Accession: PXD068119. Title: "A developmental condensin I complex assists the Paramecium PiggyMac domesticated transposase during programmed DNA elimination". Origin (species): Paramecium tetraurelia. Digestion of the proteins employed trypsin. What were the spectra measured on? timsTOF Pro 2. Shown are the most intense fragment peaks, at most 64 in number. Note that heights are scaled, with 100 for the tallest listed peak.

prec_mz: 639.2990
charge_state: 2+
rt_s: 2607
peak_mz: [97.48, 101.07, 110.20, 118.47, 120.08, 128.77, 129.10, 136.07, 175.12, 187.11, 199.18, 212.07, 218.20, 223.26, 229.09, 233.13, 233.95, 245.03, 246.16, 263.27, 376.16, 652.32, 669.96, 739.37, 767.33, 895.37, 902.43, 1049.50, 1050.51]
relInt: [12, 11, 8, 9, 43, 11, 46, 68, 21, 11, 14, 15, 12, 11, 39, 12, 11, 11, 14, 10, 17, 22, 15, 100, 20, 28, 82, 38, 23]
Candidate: NNFYSYVGGTR
Reliability: probable
Competing matches: none
Precursor error: -0.2 ppm
Share of listed intensity explained: 58%
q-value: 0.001
Neutral mass: 1276.583 Da
Fragment matches:
  739.37 y7
  902.43 y8
  136.07 Imm-Y
  120.08 Imm-F
  229.09 b2
  1049.50 y9
  175.12 y1
  376.16 b3
  212.07 b2-17